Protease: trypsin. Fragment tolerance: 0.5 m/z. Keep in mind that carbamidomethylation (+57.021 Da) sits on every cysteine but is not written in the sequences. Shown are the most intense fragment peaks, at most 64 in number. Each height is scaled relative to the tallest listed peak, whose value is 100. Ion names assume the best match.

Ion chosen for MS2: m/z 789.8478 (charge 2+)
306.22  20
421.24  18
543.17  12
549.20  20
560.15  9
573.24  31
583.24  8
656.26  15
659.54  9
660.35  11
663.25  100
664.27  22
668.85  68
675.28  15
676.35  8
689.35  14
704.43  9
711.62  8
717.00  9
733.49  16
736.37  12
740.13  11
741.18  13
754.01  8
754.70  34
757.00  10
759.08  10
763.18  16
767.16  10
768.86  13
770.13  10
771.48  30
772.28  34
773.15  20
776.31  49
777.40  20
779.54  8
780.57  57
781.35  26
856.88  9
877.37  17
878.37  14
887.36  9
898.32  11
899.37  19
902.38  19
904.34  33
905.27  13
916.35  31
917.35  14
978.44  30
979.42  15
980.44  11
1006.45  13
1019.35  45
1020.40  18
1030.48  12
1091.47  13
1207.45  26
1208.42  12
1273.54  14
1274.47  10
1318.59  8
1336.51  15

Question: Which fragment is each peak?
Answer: {"y5": 663.25, "y11++": 668.85, "prec-H2O++": 780.57, "y6": 776.31, "y8": 1019.35, "y7": 904.34, "b8": 916.35, "y10": 1207.45, "y5 13C": 664.27, "y2": 306.22, "y6 13C": 777.40, "y4": 549.20, "b8-NH3": 899.37, "y8 13C": 1020.40, "y3": 421.24, "y12++": 733.49, "b6": 675.28, "y11": 1336.51, "b8 13C": 917.35, "b11": 1273.54, "y7 13C": 905.27, "b9": 1030.48, "y10 13C": 1208.42, "b8-H2O": 898.32, "b11 13C": 1274.47, "y7-NH3": 887.36, "b5": 560.15, "b6 13C": 676.35}

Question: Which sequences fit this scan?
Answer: IEEGMDQINQDMR 99%

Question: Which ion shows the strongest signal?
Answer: m/z 663.25 = y5; the last 5 residues (NQDMR), charge 1+.